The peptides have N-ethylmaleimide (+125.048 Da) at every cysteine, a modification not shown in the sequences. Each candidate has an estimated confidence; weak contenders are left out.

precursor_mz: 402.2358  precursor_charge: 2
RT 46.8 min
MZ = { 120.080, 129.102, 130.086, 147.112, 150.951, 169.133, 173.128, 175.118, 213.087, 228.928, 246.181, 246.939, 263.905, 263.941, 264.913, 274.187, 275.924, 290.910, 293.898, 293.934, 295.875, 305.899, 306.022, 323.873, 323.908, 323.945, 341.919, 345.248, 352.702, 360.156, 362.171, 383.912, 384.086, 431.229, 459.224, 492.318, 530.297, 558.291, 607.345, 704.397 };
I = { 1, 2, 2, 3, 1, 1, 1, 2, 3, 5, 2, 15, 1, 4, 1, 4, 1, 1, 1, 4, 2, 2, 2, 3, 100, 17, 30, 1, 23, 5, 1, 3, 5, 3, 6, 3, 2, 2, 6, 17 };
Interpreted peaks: 147.112 y_1 +K | 246.181 y_2 +V | 345.248 y_3 +V | 492.318 y_4 +F | 607.345 y_5 +D | 704.397 y_6 +P | 352.702 y_6^2 | 459.224 b_4 | 558.291 b_5 +V | 129.102 y_1-H2O | 130.086 y_1-NH3 | 169.133 a_2 | 431.229 a_4 | 530.297 a_5 | 360.156 internal PDF | 362.171 internal DFV | 120.080 F immonium
Call: VPDFVVK [99%]
Molecular formula: C39H62N8O10; Calculated monoisotopic mass: 802.4589 Da; Precursor mass error: -2.3 ppm; Explained intensity: 28%; Backbone bonds with an ion: 6 of 6; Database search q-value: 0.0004; Precursor neutral mass: 802.457 Da; Residues whose order the peaks leave open: none

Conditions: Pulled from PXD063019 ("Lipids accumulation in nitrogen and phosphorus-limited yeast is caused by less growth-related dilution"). The study's record names Yarrowia lipolytica and Rhodotorula toruloides. Experimental condition: strain: IFO0880; material: cells; method: label-free data-dependent acquisition, Orbitrap Fusion Lumos. Proteolysis was carried out with trypsin. Ions fragmented via HCD.